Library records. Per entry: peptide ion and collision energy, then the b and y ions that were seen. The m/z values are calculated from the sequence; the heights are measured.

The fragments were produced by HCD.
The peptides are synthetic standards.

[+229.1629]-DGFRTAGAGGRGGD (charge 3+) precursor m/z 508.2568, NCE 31
<pre>
pico m/z 134.045, int. 22 y1
pico m/z 191.066, int. 15 y2
pico m/z 248.088, int. 11 y3
pico m/z 259.620, int. 2 y6++
pico m/z 295.138, int. 6 y7++
pico m/z 323.649, int. 4 y8++
pico m/z 345.197, int. 45 b1
pico m/z 353.198, int. 70 b4++
pico m/z 359.167, int. 3 y9++
pico m/z 402.219, int. 9 b2
pico m/z 403.722, int. 14 b5++
pico m/z 439.240, int. 43 b6++
pico m/z 461.210, int. 4 y5
pico m/z 467.751, int. 8 b7++
pico m/z 487.742, int. 3 y11++
pico m/z 503.269, int. 21 b8++
pico m/z 518.232, int. 45 y6
pico m/z 531.780, int. 15 b9++
pico m/z 549.287, int. 20 b3
pico m/z 560.291, int. 18 b10++
pico m/z 589.269, int. 18 y7
pico m/z 589.787, int. 100 y13++
pico m/z 646.290, int. 50 y8
pico m/z 717.327, int. 21 y9
pico m/z 818.375, int. 24 y10
</pre>

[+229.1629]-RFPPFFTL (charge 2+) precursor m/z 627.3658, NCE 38
<pre>
pico m/z 132.102, int. 18 y1
pico m/z 233.150, int. 80 y2
pico m/z 364.226, int. 62 b4++
pico m/z 380.218, int. 4 y3
pico m/z 386.271, int. 58 b1
pico m/z 437.760, int. 100 b5++
pico m/z 511.295, int. 84 b6++
pico m/z 533.340, int. 25 b2
pico m/z 561.819, int. 54 b7++
pico m/z 624.339, int. 7 y5
pico m/z 630.393, int. 4 b3
pico m/z 721.392, int. 41 y6
pico m/z 727.445, int. 4 b4
pico m/z 868.460, int. 2 y7
pico m/z 874.514, int. 46 b5
pico m/z 1021.582, int. 19 b6
</pre>

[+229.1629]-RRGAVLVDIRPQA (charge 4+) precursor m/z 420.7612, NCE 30
<pre>
pico m/z 218.114, int. 1 y2
pico m/z 224.149, int. 3 b4+++
pico m/z 257.171, int. 9 b5+++
pico m/z 294.866, int. 30 b6+++
pico m/z 315.166, int. 6 y3
pico m/z 327.889, int. 7 b7+++
pico m/z 335.719, int. 3 b4++
pico m/z 366.231, int. 38 b8+++
pico m/z 385.253, int. 30 b5++
pico m/z 441.795, int. 100 b6++
pico m/z 455.960, int. 22 b10+++
pico m/z 471.267, int. 9 y4
pico m/z 488.310, int. 6 b11+++
pico m/z 491.330, int. 10 b7++
pico m/z 530.997, int. 17 b12+++
pico m/z 541.322, int. 2 y10++
pico m/z 548.843, int. 49 b8++
pico m/z 584.352, int. 18 y5
pico m/z 605.385, int. 2 b9++
pico m/z 699.378, int. 25 y6
pico m/z 798.447, int. 2 y7
</pre>

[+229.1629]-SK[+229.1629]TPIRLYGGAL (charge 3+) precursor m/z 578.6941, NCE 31
<pre>
pico m/z 132.102, int. 100 y1
pico m/z 203.139, int. 39 y2
pico m/z 260.160, int. 4 y3
pico m/z 317.182, int. 4 y4
pico m/z 317.202, int. 4 b1
pico m/z 337.734, int. 37 b2++
pico m/z 388.258, int. 70 b3++
pico m/z 480.245, int. 4 y5
pico m/z 493.326, int. 16 b5++
pico m/z 571.377, int. 14 b6++
pico m/z 593.329, int. 5 y6
pico m/z 627.919, int. 5 b7++
pico m/z 709.450, int. 21 b8++
pico m/z 737.961, int. 11 b9++
pico m/z 749.430, int. 4 y7
pico m/z 766.472, int. 49 b10++
pico m/z 801.990, int. 86 b11++
pico m/z 959.567, int. 23 y9
pico m/z 1060.615, int. 11 y10
</pre>

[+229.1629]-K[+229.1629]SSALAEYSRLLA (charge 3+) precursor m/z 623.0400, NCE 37
<pre>
pico m/z 203.139, int. 9 y2
pico m/z 294.218, int. 13 b1++
pico m/z 337.734, int. 12 b2++
pico m/z 381.250, int. 34 b3++
pico m/z 416.768, int. 64 b4++
pico m/z 472.324, int. 4 y4
pico m/z 473.310, int. 53 b5++
pico m/z 508.829, int. 50 b6++
pico m/z 518.295, int. 45 y9++
pico m/z 559.356, int. 24 y5
pico m/z 573.350, int. 100 b7++
pico m/z 587.428, int. 4 b1
pico m/z 654.882, int. 31 b8++
pico m/z 698.398, int. 16 b9++
pico m/z 722.420, int. 27 y6
pico m/z 761.492, int. 4 b3
pico m/z 776.448, int. 2 b10++
pico m/z 832.529, int. 6 b4
pico m/z 851.462, int. 18 y7
pico m/z 922.499, int. 29 y8
pico m/z 945.613, int. 3 b5
pico m/z 1016.650, int. 3 b6
pico m/z 1035.583, int. 13 y9
pico m/z 1106.620, int. 7 y10
pico m/z 1145.693, int. 3 b7
pico m/z 1193.652, int. 6 y11
pico m/z 1280.684, int. 9 y12
</pre>

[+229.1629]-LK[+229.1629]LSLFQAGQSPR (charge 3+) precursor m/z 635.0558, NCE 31
<pre>
pico m/z 175.119, int. 19 y1
pico m/z 272.172, int. 22 y2
pico m/z 343.254, int. 19 b1
pico m/z 350.760, int. 43 b2++
pico m/z 359.204, int. 13 y3
pico m/z 407.302, int. 50 b3++
pico m/z 445.728, int. 4 y8++
pico m/z 450.818, int. 91 b4++
pico m/z 487.262, int. 6 y4
pico m/z 507.360, int. 100 b5++
pico m/z 544.284, int. 43 y5
pico m/z 580.894, int. 80 b6++
pico m/z 615.321, int. 61 y6
pico m/z 644.923, int. 81 b7++
pico m/z 680.442, int. 43 b8++
pico m/z 700.512, int. 4 b2
pico m/z 708.953, int. 26 b9++
pico m/z 743.379, int. 44 y7
pico m/z 772.982, int. 31 b10++
pico m/z 780.957, int. 26 y12++
pico m/z 813.596, int. 4 b3
pico m/z 816.498, int. 35 b11++
pico m/z 865.024, int. 11 b12++
pico m/z 890.448, int. 44 y8
pico m/z 900.628, int. 4 b4
pico m/z 1003.532, int. 20 y9
pico m/z 1013.712, int. 6 b5
pico m/z 1090.564, int. 20 y10
pico m/z 1160.781, int. 6 b6
pico m/z 1203.648, int. 11 y11
pico m/z 1288.839, int. 2 b7
</pre>

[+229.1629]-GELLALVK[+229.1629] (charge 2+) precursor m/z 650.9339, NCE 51
<pre>
pico m/z 287.192, int. 22 b1
pico m/z 376.276, int. 24 y1
pico m/z 416.234, int. 100 b2
pico m/z 475.344, int. 12 y2
pico m/z 529.318, int. 68 b3
pico m/z 588.428, int. 5 y3
pico m/z 642.402, int. 51 b4
pico m/z 659.465, int. 4 y4
pico m/z 713.440, int. 29 b5
pico m/z 772.549, int. 1 y5
pico m/z 826.524, int. 3 b6
</pre>

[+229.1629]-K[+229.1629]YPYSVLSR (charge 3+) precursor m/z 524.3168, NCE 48
<pre>
pico m/z 175.119, int. 100 y1
pico m/z 262.151, int. 15 y2
pico m/z 294.218, int. 52 b1++
pico m/z 375.235, int. 16 y3
pico m/z 375.749, int. 62 b2++
pico m/z 411.229, int. 2 y7++
pico m/z 424.276, int. 10 b3++
pico m/z 474.303, int. 9 y4
pico m/z 505.807, int. 42 b4++
pico m/z 549.323, int. 48 b5++
pico m/z 561.336, int. 19 y5
pico m/z 587.428, int. 14 b1
pico m/z 598.858, int. 4 b6++
pico m/z 724.399, int. 12 y6
pico m/z 750.491, int. 3 b2
pico m/z 821.452, int. 24 y7
pico m/z 984.515, int. 9 y8
pico m/z 1097.640, int. 2 b5
</pre>

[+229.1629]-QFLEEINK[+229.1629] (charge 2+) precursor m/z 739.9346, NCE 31
<pre>
pico m/z 358.229, int. 97 b1
pico m/z 376.276, int. 32 y1
pico m/z 490.319, int. 54 y2
pico m/z 505.297, int. 59 b2
pico m/z 603.403, int. 44 y3
pico m/z 618.381, int. 43 b3
pico m/z 732.445, int. 64 y4
pico m/z 747.424, int. 58 b4
pico m/z 861.488, int. 61 y5
pico m/z 876.466, int. 64 b5
pico m/z 974.572, int. 55 y6
pico m/z 989.551, int. 46 b6
pico m/z 1103.593, int. 35 b7
pico m/z 1121.640, int. 100 y7
</pre>